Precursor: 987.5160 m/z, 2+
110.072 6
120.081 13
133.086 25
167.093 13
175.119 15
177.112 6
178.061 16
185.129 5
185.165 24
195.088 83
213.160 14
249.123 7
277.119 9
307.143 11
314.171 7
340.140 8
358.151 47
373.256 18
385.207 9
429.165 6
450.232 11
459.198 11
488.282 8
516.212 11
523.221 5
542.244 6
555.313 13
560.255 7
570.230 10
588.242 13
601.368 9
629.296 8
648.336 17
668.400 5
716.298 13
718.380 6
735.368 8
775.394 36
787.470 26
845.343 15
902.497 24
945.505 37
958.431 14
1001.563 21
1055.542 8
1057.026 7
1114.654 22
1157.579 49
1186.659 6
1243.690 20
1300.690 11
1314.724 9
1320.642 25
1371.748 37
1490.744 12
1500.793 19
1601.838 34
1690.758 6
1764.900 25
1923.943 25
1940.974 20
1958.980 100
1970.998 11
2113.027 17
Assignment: AIAELGVYPAVDPLDSTSR, probability 90%
Modified residues: none
Elemental formula: C87H140N22O30
Cleavages seen: 8 of 18
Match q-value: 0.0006
Peak assignments:
110.072 6 n/a
120.081 13 n/a
133.086 25 n/a
167.093 13 n/a
175.119 15 y1
177.112 6 n/a
178.061 16 n/a
185.129 5 b2
185.165 24 n/a
195.088 83 n/a
213.160 14 n/a
249.123 7 n/a
277.119 9 n/a
307.143 11 n/a
314.171 7 n/a
340.140 8 n/a
358.151 47 n/a
373.256 18 n/a
385.207 9 b4
429.165 6 n/a
450.232 11 y4
459.198 11 n/a
488.282 8 n/a
516.212 11 n/a
523.221 5 n/a
542.244 6 n/a
555.313 13 b6
560.255 7 n/a
570.230 10 n/a
588.242 13 n/a
601.368 9 n/a
629.296 8 n/a
648.336 17 n/a
668.400 5 n/a
716.298 13 n/a
718.380 6 n/a
735.368 8 n/a
775.394 36 y7
787.470 26 n/a
845.343 15 n/a
902.497 24 n/a
945.505 37 n/a
958.431 14 n/a
1001.563 21 n/a
1055.542 8 n/a
1057.026 7 n/a
1114.654 22 n/a
1157.579 49 y11
1186.659 6 n/a
1243.690 20 n/a
1300.690 11 n/a
1314.724 9 n/a
1320.642 25 y12
1371.748 37 n/a
1490.744 12 n/a
1500.793 19 n/a
1601.838 34 n/a
1690.758 6 n/a
1764.900 25 n/a
1923.943 25 n/a
1940.974 20 n/a
1958.980 100 n/a
1970.998 11 n/a
2113.027 17 n/a

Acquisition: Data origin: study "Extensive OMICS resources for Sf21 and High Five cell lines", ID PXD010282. The study's record names Spodoptera frugiperda and Trichoplusia ni. The protease here was trypsin. Note that fragments of known charge are reported as if singly charged.